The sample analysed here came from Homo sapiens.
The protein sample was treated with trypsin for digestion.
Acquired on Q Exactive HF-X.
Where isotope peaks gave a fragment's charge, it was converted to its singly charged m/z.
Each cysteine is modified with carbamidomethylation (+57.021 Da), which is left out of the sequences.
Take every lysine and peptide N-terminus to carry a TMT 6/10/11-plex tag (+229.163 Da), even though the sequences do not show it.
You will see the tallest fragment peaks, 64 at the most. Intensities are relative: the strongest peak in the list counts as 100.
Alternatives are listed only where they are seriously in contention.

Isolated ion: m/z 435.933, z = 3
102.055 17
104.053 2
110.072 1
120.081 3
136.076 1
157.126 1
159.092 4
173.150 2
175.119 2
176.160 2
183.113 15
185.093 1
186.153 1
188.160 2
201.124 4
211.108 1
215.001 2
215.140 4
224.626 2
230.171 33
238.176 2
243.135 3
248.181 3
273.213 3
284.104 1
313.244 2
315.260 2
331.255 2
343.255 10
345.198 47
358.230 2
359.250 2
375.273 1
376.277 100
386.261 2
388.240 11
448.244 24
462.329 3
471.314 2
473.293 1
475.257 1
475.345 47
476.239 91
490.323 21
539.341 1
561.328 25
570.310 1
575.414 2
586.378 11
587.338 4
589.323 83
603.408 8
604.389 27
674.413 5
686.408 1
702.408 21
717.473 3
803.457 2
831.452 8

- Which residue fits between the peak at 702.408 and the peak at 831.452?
  It works out to 129.044, which fits glutamate (E) (residue mass 129.043).

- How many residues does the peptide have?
  Length: 7 residues.

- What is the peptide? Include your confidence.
  DMLLEVK
Est. probability: 99%

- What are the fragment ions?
  immonium E 102.055; immonium M 104.053; int(LE-CO) 215.140; cleaved tag 230.171; y2++ 238.176; int(LE) 243.135; b1 345.198; y1-NH3 359.250; y1 376.277; a2 448.244; y2 475.345; b2 476.239; a3 561.328; y3-H2O 586.378; b3 589.323; y3 604.389; a4 674.413; b4 702.408; y4 717.473; a5 803.457; b5 831.452

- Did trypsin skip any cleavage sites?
  The peptide contains none.